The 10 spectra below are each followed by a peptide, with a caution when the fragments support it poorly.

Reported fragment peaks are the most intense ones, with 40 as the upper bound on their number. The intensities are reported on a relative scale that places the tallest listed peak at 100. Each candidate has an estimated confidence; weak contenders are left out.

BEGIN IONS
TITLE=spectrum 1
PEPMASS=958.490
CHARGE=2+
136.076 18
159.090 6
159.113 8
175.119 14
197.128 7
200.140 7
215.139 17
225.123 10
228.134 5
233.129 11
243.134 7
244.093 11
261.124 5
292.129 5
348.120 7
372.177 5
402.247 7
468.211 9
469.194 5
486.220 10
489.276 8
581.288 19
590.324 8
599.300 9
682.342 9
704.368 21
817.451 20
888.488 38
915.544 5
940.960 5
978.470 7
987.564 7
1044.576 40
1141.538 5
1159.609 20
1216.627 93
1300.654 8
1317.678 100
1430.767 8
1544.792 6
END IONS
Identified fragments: y1 +R = 175.12 | y3 +LN = 402.25 | y4 +S = 489.28 | y5 +T = 590.32 | y6 +N = 704.37 | y7 +L = 817.45 | y8 +A = 888.49 | y9 +V = 987.56 | y10 +G = 1044.58 | y11 +N(deam) = 1159.61 | y12 +G = 1216.63 | y13 +T = 1317.68 | y14 +L = 1430.77 | y15 +N = 1544.79 | b2 +EL = 243.13 | b3 +E = 372.18 | b4 +N = 486.22 | b5 +L = 599.30 | y13-NH3 = 1300.65 | b2-H2O = 225.12 | b4-H2O = 468.21 | b4-NH3 = 469.19 | b5-H2O = 581.29 | b6-H2O = 682.34 | a2 = 215.14 | int. NL-CO = 200.14 | int. NL = 228.13 | int. EN = 244.09
Peptide: ELENLTGN(deam)GVALNTSLNR
Estimated confidence: 99%
Molecular formula: C79H134N24O31
Cleavages seen: 15 of 17
Precursor neutral mass: 1914.965 Da

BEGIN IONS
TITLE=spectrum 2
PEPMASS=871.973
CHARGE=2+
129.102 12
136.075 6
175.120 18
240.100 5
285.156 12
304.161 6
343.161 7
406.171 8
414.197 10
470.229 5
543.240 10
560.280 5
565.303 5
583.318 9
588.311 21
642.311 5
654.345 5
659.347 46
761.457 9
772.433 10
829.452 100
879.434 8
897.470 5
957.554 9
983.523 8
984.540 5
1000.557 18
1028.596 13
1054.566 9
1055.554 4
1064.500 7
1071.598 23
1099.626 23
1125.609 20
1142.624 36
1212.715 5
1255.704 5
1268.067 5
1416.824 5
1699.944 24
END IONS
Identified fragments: y1 +R = 175.12 | y2 +E = 304.16 | y5 +GNL = 588.31 | y6 +A = 659.35 | y7 +I = 772.43 | y8 +G = 829.45 | y9 +K(carb) = 1000.56 | y10 +A = 1071.60 | y11 +A = 1142.62 | y12 +L = 1255.70 | y9-NH3 = 983.52 | y10-NH3 = 1054.57 | y11-NH3 = 1125.61 | b5-H2O = 470.23 | b6-H2O = 583.32 | b7-H2O = 654.35 | b9-NH3 = 897.47 | int. GNL = 285.16 | int. GNLE = 414.20
Peptide: VATSELAAK(carb)GIAGNLER
Estimated confidence: 90%
Molecular formula: C73H127N23O26
Cleavages seen: 10 of 16
Precursor neutral mass: 1741.931 Da

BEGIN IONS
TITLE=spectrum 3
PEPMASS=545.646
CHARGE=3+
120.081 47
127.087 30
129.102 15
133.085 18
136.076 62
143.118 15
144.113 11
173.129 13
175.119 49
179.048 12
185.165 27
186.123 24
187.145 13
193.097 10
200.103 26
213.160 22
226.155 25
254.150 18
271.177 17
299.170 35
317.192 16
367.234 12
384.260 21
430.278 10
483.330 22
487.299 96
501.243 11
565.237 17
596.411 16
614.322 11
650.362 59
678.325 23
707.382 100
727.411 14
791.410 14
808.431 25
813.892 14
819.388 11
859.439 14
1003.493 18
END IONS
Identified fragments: y1 +R = 175.12 | y3 +AA = 317.19 | y4 +L = 430.28 | y5 +G = 487.30 | y6 +Y = 650.36 | y7 +G = 707.38 | y8 +T = 808.43 | b2 +K(carb)V = 271.18 | b3 +L = 384.26 | b4 +V = 483.33 | b5 +I = 596.41 | y8-NH3 = 791.41 | b2-NH3 = 254.15 | b2-H2O²⁺ = 127.09 | b3-NH3 = 367.23 | a1 = 144.11 | int. VL-CO = 185.17 | int. VL = 213.16 | imm Y = 136.08
Peptide: K(carb)VLVIGSSTGYGLAAR
Estimated confidence: 70%
Alternatives: (carb)-KVLVIGSSTGYGLAAR (prob. 15%); other (prob. 15%)
Too few site-determining ions to place the modification firmly.
Precursor neutral mass: 1633.916 Da

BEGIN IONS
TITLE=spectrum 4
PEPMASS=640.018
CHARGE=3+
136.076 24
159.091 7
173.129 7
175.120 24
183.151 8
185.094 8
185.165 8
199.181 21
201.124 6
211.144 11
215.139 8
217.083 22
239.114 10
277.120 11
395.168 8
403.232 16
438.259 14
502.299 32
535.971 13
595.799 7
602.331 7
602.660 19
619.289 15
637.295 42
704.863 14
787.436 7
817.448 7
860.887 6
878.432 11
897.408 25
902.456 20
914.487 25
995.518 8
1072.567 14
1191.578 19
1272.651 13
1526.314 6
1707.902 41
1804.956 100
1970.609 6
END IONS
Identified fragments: y1 +R = 175.12 | y3 +VE = 403.23 | y4 +V = 502.30 | y6 +D(cam)I = 787.44 | y7 +D = 902.46 | y9 +GL = 1072.57 | y12²⁺ +HAQ = 704.86 | y15 +SVL = 1707.90 | y16 +P = 1804.96 | b2 +IP = 211.14 | a2 = 183.15 | int. PS = 185.09
Peptide: IPSVLHAQGLDD(cam)IVVER
Estimated confidence: 70%
Alternatives: other (prob. 30%)
Precursor neutral mass: 1917.032 Da

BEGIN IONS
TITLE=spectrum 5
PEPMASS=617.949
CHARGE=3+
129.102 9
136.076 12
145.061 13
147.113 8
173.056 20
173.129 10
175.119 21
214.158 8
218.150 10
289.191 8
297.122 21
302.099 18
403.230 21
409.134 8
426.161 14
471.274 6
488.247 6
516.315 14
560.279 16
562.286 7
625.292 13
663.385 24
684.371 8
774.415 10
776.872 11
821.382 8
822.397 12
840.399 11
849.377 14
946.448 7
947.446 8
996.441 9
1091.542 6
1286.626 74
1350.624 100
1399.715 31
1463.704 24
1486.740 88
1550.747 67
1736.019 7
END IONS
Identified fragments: y1 +R = 175.12 | y5 = 562.29 | y8 +EGT = 849.38 | y9 +P = 946.45 | y11²⁺ +M(ox)R = 625.29 | y12 +T = 1350.62 | y13 +L = 1463.70 | y14 +S = 1550.75 | y15²⁺ +E = 840.40 | b2 +N(deam)G = 173.06 | b3 +E = 302.10 | y12-CH4SO = 1286.63 | y13-CH4SO = 1399.72 | y14-CH4SO = 1486.74 | a2 = 145.06 | y9 M+1 = 947.45
Peptide: N(deam)GESLTM(ox)RPEGTAGC(cam)VR
Estimated confidence: 90%
Molecular formula: C72H122N24O29S2
Cleavages seen: 9 of 16
Precursor neutral mass: 1850.825 Da

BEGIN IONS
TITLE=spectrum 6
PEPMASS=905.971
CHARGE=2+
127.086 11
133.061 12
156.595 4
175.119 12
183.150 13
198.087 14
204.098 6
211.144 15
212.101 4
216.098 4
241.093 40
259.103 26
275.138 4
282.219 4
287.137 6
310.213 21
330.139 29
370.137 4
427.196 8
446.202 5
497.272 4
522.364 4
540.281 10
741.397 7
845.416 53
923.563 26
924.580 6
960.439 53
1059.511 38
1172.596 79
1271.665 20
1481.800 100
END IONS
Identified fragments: y1 +R = 175.12 | y7 = 845.42 | y8 +D = 960.44 | y9 +V = 1059.51 | y10 +L = 1172.60 | y11 +V = 1271.67 | y13 +PL = 1481.80 | y13²⁺ = 741.40 | b2 +(carb)-SQ = 259.10 | b3 +A = 330.14 | b4 +P = 427.20 | b5 +L = 540.28 | b2-H2O = 241.09 | int. PL-CO = 183.15 | int. PL = 211.14 | int. PLV = 310.21 | int. PLVLV = 522.36
Peptide: (carb)-SQAPLVLVDGSSYLYR
Estimated confidence: 85%
Alternatives: other (prob. 15%)
Molecular formula: C81H127N21O26
Cleavages seen: 9 of 15
Precursor neutral mass: 1809.927 Da

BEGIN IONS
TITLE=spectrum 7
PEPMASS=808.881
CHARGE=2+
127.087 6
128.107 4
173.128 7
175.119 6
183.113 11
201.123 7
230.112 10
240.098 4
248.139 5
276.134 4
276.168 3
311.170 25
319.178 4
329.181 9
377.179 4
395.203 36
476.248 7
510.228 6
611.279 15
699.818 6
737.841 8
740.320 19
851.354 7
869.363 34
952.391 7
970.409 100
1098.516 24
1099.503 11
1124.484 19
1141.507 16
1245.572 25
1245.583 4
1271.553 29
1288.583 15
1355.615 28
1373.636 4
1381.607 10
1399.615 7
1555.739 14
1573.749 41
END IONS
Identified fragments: y1 +R = 175.12 | y3 +GY = 395.20 | y4 +D = 510.23 | y5 +T = 611.28 | y6 +E = 740.32 | y7 +E = 869.36 | y8 +T = 970.41 | y9 +K(carb) = 1141.51 | y10 +F = 1288.58 | b2 +VT = 201.12 | b3 +Q = 329.18 | b4 +F = 476.25 | y7-H2O = 851.35 | y8-H2O = 952.39 | y9-NH3 = 1124.48 | y10-NH3 = 1271.55 | y11-NH3 = 1399.62 | y11-H2O²⁺ = 699.82 | b2-H2O = 183.11 | b3-H2O = 311.17 | a2 = 173.13 | int. TQ = 230.11 | int. QF-CO = 248.14 | int. QF = 276.13 | int. FK(carb) = 319.18 | int. TQF = 377.18
Peptide: VTQFK(carb)TEETDGYR
Estimated confidence: 90%
Molecular formula: C69H105N19O26
Cleavages seen: 10 of 12
Precursor neutral mass: 1615.747 Da

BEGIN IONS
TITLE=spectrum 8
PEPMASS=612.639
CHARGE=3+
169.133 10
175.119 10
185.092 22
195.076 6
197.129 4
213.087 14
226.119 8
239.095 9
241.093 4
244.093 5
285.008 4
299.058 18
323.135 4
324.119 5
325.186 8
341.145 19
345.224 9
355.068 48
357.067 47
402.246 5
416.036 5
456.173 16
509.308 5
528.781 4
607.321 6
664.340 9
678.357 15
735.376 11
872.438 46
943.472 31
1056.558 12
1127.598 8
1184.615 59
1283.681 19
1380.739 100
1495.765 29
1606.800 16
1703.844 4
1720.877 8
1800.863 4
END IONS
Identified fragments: y1 +R = 175.12 | y3 +AV = 345.22 | y5 +FD = 607.32 | y6 +A = 678.36 | y7 +H(cam) = 872.44 | y8 +A = 943.47 | y9 +L = 1056.56 | y9²⁺ = 528.78 | y10 +A = 1127.60 | y11 +G = 1184.62 | y12 +V = 1283.68 | y13 +P = 1380.74 | y14 +D = 1495.77 | y16 +PQ = 1720.88 | b2 +DP = 213.09 | b3 +Q = 341.15 | b4 +D = 456.17 | y15-NH3 = 1606.80 | y16-NH3 = 1703.84 | b2-H2O = 195.08 | b3-H2O = 323.14 | b3-NH3 = 324.12 | a2 = 185.09 | int. PV-CO = 169.13 | int. PV = 197.13 | int. PQ = 226.12 | int. QD = 244.09 | int. PVGA = 325.19 | int. PVGALA = 509.31
Peptide: DPQDPVGALAH(cam)AFDAVR
Estimated confidence: 65%
Alternatives: DPQDPVGALAHAFD(cam)AVR (prob. 5%); other (prob. 30%)
Too few site-determining ions to place the modification firmly.
Precursor neutral mass: 1834.895 Da

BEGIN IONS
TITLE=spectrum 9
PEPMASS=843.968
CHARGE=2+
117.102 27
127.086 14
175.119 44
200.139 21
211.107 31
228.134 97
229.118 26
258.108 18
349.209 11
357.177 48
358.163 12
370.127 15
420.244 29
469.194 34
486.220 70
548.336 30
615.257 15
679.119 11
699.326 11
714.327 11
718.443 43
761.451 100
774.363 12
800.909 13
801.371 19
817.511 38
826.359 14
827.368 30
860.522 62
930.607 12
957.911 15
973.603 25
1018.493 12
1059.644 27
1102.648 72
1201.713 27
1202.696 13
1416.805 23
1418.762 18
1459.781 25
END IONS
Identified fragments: y3 +TTK = 349.21 | y4 +A = 420.24 | y7 +GIK(carb) = 761.45 | y8 +V = 860.52 | y9 +I = 973.60 | y10 +E = 1102.65 | y11 +V = 1201.71 | b2 +VQ = 228.13 | b3 +E = 357.18 | b4 +E = 486.22 | b6 +VE = 714.33 | b2-NH3 = 211.11 | b4-NH3 = 469.19 | a2 = 200.14 | int. EV = 229.12 | int. QE = 258.11 | int. EEV = 358.16
Peptide: VQEEVEIVGIK(carb)ATTK
Estimated confidence: 65%
Alternatives: other (prob. 35%)
Precursor neutral mass: 1685.921 Da

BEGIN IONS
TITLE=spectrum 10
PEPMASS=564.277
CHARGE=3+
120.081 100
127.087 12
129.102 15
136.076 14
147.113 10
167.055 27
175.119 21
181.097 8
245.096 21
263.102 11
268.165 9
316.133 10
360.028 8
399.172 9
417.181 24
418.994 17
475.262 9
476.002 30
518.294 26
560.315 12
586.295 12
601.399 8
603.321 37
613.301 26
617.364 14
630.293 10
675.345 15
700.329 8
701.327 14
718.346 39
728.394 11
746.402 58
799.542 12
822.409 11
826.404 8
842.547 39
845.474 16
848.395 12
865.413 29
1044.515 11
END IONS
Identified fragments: y1 +R = 175.12 | y3 +K(carb)E = 475.26 | y5 +GA = 603.32 | y6 +D = 718.35 | y7 +F = 865.41 | b7 = 630.29 | b9 +PV = 826.40 | y5-NH3 = 586.30 | y6-H2O = 700.33 | y6-NH3 = 701.33 | y7-NH3 = 848.40 | y9-NH3 = 1044.52 | int. PM(ox)A = 316.13 | int. PM(ox)AT = 417.18 | int. PM(ox)ATPV = 613.30 | imm F = 120.08
Peptide: GGVPM(ox)ATPVFDGAK(carb)ER
Estimated confidence: 40%
Alternatives: other (prob. 60%)
Precursor neutral mass: 1689.809 Da

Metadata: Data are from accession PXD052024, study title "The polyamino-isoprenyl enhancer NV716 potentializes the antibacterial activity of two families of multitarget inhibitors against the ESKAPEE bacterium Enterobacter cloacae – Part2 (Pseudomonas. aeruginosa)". The sample originates from Pseudomonas aeruginosa BWHPSA046. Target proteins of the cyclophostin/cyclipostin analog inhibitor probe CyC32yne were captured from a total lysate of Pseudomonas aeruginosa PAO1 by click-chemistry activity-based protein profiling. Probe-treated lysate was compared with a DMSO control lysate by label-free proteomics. Proteolysis: trypsin. The experiment used Q Exactive Plus as its mass spectrometer. Multiply charged fragments may be listed at their singly charged m/z, since the data were charge-deconvoluted.